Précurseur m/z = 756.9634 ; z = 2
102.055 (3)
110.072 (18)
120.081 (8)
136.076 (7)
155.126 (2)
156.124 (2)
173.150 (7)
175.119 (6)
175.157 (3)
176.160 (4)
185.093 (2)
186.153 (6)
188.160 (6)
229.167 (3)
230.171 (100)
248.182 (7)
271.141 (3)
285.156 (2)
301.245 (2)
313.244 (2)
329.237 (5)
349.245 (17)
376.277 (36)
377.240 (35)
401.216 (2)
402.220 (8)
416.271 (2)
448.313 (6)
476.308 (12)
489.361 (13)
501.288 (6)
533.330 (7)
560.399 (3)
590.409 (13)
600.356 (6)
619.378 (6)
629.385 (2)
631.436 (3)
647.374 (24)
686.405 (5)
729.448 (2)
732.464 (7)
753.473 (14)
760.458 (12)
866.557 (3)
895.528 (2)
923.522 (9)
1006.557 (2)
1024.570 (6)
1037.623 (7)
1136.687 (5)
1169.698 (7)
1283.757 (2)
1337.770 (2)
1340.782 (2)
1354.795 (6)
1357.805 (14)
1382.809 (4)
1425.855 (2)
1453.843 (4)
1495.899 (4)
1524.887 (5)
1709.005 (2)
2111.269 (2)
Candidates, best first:
  [TMT6plex]-FVGNIYTLK[TMT6plex] (0.99)
Mods: a TMT 6/10/11-plex tag on the N-terminus and a TMT 6/10/11-plex tag on K9 | Share of listed intensity explained: 67% | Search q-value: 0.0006 | Taxon: Homo sapiens | Neutral mass: 1511.912 Da
Annotation:
m/z 120.081: F immonium
m/z 136.076: Y immonium
m/z 230.171: tag ion
m/z 271.141: int VGN
m/z 285.156: int GNI
m/z 349.245: a1
m/z 376.277: y1
m/z 377.240: b1
m/z 448.313: a2
m/z 476.308: b2
m/z 489.361: y2
m/z 533.330: b3
m/z 590.409: y3
m/z 619.378: a4
m/z 647.374: b4
m/z 732.464: a5
m/z 753.473: y4
m/z 760.458: b5
m/z 866.557: y5
m/z 895.528: a6
m/z 923.522: b6
m/z 1006.557: b7-18
m/z 1024.570: b7
m/z 1037.623: y7
m/z 1136.687: y8

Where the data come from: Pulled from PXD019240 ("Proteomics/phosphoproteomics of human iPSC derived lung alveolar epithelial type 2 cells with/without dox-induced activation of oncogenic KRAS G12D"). organism=Homo sapiens. The sample: strain: iPSC line with NKX2-1 GFP and SFTPC tdTomato reporters; material: iPSC-derived alveolar epithelial type 2 cells; genotype: doxycycline-inducible KRAS G12D in AAVS1; extract: whole proteome; tmt mix: doxycycline vs vehicle. Digestion protease: trypsin. MS/MS acquired on Q Exactive HF-X. Where isotope peaks gave a fragment's charge, it was converted to its singly charged m/z.